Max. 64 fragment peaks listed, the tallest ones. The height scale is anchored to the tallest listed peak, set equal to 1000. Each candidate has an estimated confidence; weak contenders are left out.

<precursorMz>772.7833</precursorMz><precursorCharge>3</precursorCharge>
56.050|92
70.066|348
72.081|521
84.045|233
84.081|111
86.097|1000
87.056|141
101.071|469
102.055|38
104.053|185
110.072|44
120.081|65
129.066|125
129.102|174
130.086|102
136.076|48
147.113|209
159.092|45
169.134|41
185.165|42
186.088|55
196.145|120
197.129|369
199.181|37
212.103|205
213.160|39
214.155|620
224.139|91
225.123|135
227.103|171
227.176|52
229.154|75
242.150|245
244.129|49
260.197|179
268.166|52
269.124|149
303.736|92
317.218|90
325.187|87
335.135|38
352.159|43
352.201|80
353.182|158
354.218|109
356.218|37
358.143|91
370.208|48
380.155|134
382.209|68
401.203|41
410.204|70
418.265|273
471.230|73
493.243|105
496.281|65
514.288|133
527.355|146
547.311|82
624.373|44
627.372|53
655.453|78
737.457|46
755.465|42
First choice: QIQGPNLPEMLVLLDKPAVLK, probability 85%
Calculated monoisotopic mass: 2315.3287 Da
Intensity explained: 73%
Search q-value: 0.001
Source protein: Glutamate--tRNA ligase (gltX, A0ABM9N0E0)
Location: 467-487
Taxon: Fructobacillus tropaeoli
Cleavage: one end was not made by the enzyme
Residues the ladder does not order: Q1-I2, G4-D15, P17-V19
Peak identities: imm P = 70.07, imm V = 72.08, imm E-H2O = 84.05, imm K-NH3 = 84.08, imm L/I = 86.10, imm N = 87.06, a1+ = 101.07, imm E = 102.06, imm M = 104.05, y1-H2O+ = 129.10, y1-NH3+ = 130.09, y1+ = 147.11, int. LV-CO = 185.17, int. QG = 186.09, int. LL-CO = 199.18, int. PN = 212.10, int. LV = 213.16, a2+ = 214.16, b2-H2O+ = 224.14, b2-NH3+ = 225.12, int. PE = 227.10, int. LL = 227.18, b2+ = 242.15, int. DK = 244.13, y2+ = 260.20, int. PAV = 268.17, int. GPN = 269.12, int. PNL = 325.19, b3-H2O+ = 352.20, b3-NH3+ = 353.18, int. PEM = 358.14, b3+ = 370.21, int. GPNL = 382.21, b4-NH3+ = 410.20, int. LPEM = 471.23, y5+ = 527.36, y6+ = 655.45

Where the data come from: Taxon: Fructobacillus tropaeoli. Recorded for this sample: strain: CRL 2034; material: cell-free extract; medium: MRSf; time: 24 h growth; extract: size-exclusion chromatography selenium peak fraction, trypsin digest. For digestion, trypsin was used. Instrument: Q Exactive HF (fragmentation by HCD).